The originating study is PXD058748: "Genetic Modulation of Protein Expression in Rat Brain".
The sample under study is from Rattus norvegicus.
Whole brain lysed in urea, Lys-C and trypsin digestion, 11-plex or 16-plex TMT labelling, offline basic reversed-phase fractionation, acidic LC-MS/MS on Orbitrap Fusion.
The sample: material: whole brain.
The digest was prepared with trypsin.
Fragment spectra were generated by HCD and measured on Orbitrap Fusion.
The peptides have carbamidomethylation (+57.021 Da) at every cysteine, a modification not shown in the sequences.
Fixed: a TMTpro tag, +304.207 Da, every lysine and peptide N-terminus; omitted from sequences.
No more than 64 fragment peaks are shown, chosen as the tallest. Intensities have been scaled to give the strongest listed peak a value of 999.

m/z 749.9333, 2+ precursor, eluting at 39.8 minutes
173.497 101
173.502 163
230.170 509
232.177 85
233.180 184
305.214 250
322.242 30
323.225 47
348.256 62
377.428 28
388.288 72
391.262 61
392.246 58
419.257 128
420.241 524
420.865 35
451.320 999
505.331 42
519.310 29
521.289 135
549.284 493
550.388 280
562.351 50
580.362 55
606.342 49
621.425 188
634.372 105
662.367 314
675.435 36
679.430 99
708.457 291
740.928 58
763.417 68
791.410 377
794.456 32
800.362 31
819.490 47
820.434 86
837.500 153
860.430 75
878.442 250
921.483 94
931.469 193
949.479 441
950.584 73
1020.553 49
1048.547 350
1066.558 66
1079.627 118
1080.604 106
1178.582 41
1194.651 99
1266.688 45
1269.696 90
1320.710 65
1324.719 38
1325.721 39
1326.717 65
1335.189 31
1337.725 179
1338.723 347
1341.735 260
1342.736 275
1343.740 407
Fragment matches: [(451.320, "y(1)"), (550.388, "y(2)"), (621.425, "y(3)"), (708.457, "y(4)"), (837.500, "y(5)"), (419.257, "y(5) 2+"), (950.584, "y(6)"), (1079.627, "y(7)"), (420.241, "b(1)"), (549.284, "b(2)"), (662.367, "b(3)"), (791.410, "b(4)"), (878.442, "b(5)"), (949.479, "b(6)"), (1048.547, "b(7)"), (819.490, "y(5)-H2O"), (860.430, "b(5)-H2O"), (931.469, "b(6)-H2O"), (392.246, "a(1)"), (521.289, "a(2)"), (634.372, "a(3)"), (763.417, "a(4)"), (921.483, "a(6)"), (1020.553, "a(7)"), (740.928, "precursor-H2O 2+"), (305.214, "tag ion")]
Top candidate: DEIESAVK
P(correct): 99%
Intensity explained: 60%
Bond coverage: 7 of 7
Neutral mass: 1497.852 Da
Residues the ladder does not order: none